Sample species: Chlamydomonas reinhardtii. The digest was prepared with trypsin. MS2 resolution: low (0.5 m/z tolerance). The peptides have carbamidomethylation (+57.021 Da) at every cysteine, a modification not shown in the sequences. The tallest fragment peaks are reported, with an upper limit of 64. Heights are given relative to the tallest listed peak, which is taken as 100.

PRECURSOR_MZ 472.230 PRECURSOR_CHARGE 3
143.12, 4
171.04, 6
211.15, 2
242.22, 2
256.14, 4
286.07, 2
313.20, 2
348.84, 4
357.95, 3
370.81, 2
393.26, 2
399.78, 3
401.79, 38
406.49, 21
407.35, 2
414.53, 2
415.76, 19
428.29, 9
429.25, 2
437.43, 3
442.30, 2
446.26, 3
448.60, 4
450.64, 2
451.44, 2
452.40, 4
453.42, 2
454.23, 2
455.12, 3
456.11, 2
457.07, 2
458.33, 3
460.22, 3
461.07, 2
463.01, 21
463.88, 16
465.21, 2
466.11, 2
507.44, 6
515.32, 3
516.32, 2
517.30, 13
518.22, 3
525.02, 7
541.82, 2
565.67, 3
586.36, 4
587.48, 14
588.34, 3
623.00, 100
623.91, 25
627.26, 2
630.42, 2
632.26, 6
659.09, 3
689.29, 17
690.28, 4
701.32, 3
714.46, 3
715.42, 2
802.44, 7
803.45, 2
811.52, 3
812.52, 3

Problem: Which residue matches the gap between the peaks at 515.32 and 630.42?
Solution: The residue mass of aspartate (D) is 115.03, which matches the gap of 115.10.

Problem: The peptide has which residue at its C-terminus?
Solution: R, arginine.

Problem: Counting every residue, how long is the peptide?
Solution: Number of residues: 13.

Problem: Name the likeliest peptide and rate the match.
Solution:
1. AVACLDVEHSGTR 98%

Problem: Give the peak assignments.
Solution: {"623.00": "y(11)(2+)", "415.76": "y(11)(3+)", "587.48": "y(10)(2+)", "171.04": "b(2)", "507.44": "y(9)(2+)", "143.12": "a(2)", "515.32": "b(5)", "630.42": "b(6)", "393.26": "y(7)(2+)"}

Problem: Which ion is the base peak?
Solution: The peak at m/z 623.00 is assigned to y(11)(2+), which represents the last 11 residues (ACLDVEHSGTR), charge 2+.

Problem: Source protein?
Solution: Uncharacterized protein (CHLRE_04g217750v5, A0A2K3DTD7), residues 311 to 323.

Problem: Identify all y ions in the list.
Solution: y7, y9, y10 and y11.